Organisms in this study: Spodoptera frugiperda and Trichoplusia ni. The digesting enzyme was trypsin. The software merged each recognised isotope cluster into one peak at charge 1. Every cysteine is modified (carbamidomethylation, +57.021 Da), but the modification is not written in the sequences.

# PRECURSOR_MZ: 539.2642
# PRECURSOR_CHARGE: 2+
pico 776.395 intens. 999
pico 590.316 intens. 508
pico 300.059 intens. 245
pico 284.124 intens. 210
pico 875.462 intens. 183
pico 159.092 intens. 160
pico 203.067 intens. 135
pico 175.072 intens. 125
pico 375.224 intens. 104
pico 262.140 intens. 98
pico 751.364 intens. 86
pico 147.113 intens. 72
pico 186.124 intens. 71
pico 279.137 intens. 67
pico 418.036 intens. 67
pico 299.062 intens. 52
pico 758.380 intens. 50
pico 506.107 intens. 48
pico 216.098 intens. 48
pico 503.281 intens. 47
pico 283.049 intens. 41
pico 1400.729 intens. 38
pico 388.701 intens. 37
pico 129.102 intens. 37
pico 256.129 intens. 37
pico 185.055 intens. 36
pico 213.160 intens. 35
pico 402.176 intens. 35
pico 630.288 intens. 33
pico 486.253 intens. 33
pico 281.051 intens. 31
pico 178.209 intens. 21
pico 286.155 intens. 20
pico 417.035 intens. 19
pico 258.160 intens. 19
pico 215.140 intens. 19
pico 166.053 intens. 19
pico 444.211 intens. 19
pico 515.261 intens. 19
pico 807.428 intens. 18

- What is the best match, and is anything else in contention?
  DSVWSQLDK
Reliability: high, 99%

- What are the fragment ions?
  129.102 (y1-H2O) | 147.113 (y1) | 159.092 (immonium W) | 175.072 (a2) | 185.055 (b2-H2O) | 203.067 (b2) | 216.098 (int. SQ) | 258.160 (int. VW-CO) | 262.140 (y2) | 284.124 (b3-H2O) | 286.155 (int. VW) | 375.224 (y3) | 388.701 (y6++) | 402.176 (int. WSQ) | 444.211 (int. SQLD) | 486.253 (y4-NH3) | 503.281 (y4) | 515.261 (int. WSQL) | 590.316 (y5) | 758.380 (y6-H2O) | 776.395 (y6) | 875.462 (y7)

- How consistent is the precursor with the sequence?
  The expected m/z is 539.2642, making the error 0.0 ppm.

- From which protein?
  Exonuclease 3'-5' domain-containing protein 2 (LOC113493047, A0A7E5VEA2, Trichoplusia ni), residues 215 to 223.